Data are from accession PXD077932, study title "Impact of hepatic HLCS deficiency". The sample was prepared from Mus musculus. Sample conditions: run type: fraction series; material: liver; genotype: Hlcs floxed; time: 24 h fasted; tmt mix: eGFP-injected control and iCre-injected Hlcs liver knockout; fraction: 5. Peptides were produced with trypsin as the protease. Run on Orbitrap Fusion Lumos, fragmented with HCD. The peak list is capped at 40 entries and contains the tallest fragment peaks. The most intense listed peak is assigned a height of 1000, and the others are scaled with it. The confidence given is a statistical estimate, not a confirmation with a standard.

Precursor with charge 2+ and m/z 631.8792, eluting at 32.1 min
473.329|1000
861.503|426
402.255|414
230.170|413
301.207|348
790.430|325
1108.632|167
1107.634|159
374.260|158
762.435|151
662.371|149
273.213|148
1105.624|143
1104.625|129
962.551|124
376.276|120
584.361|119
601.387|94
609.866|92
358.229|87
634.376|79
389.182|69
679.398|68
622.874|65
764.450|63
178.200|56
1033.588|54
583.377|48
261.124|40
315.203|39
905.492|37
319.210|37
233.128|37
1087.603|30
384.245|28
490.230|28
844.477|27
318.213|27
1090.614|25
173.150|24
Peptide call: [TMT6plex]-ATPYQPK[TMT6plex] (confidence 99%)
PTMs: a TMT 6/10/11-plex tag on the N-terminus and a TMT 6/10/11-plex tag on K7
Elemental formula: C53[13C]8H97N11[15N]2O15
Error: +0.2 ppm
Intensity explained: 79%
Backbone bonds with an ion: 6 of 6
Protein: Dihydropyrimidine dehydrogenase [NADP(+)] (Dpyd, Q8CHR6)
Residues: 1008-1014
Measured neutral mass: 1261.744 Da
Order not shown by the fragments: none
Marked peaks: y1 at 376.276, y2 at 473.329, y3 at 601.387, y4 at 764.450, y5 at 861.503, y6 at 962.551, b1 at 301.207, b2 at 402.255, b4 at 662.371, b5 at 790.430, y3-H2O at 583.377, y3-NH3 at 584.361, y5-NH3 at 844.477, b2-H2O at 384.245, a1 at 273.213, a2 at 374.260, a4 at 634.376, a5 at 762.435, precursor-H2O++ at 622.874, PY-CO internal at 233.128, PY internal at 261.124, PYQ internal at 389.182, TPYQ internal at 490.230, intact tag at 230.170